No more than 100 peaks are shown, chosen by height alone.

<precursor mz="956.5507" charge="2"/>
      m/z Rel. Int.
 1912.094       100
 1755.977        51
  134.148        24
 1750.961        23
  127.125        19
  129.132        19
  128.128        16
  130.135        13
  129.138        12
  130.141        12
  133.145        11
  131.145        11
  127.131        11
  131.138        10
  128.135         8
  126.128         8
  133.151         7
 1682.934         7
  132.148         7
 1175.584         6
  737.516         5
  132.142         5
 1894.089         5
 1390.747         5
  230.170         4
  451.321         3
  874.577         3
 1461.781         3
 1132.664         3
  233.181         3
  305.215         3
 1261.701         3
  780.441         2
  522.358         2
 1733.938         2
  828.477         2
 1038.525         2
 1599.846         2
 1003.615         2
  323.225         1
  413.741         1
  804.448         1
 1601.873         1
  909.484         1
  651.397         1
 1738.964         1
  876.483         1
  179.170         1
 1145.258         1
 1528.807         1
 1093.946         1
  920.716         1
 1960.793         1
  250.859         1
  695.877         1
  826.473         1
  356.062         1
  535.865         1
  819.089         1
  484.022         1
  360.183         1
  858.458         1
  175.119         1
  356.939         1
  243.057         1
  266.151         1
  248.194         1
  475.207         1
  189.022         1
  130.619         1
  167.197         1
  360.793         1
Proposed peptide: [TMTpro]-K[TMTpro]HEEEEAK[TMTpro] (firm, 99%)
Modifications: a TMTpro tag on the N-terminus, a TMTpro tag on K1 and a TMTpro tag on K8 | Chemical formula: C65[13C]21H141N15[15N]6O26 | Precursor error: -0.8 ppm | Cleavages seen: 7 of 7 | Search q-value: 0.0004 | Observed mass: 1911.087 Da
Ions assigned: precursor+ = 1912.094 | reporter = 134.148 | reporter = 127.125 | reporter = 129.132 | reporter = 128.128 | reporter = 130.135 | reporter = 129.138 | reporter = 130.141 | reporter = 133.145 | reporter = 131.145 | reporter = 127.131 | reporter = 131.138 | reporter = 128.135 | reporter = 126.128 | reporter = 133.151 | reporter = 132.148 | y7+ = 1175.584 | b1+ = 737.516 | reporter = 132.142 | b6+ = 1390.747 | y1+ = 451.321 | b2+ = 874.577 | b7+ = 1461.781 | b4+ = 1132.664 | whole tag = 305.215 | b5+ = 1261.701 | y4+ = 780.441 | y2+ = 522.358 | y6+ = 1038.525 | b3+ = 1003.615 | y5+ = 909.484 | y3+ = 651.397 | b6++ = 695.877

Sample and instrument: The material is from Python bivittatus. Conditions of this sample: material: heart ventricle tissue; mixed: pooled feeding timepoints (TMT multiplex). The digestion used trypsin. Measured on Q Exactive HF-X. Peaks come from MaxQuant's processed lists, in which most multiply charged fragments are given as 1+.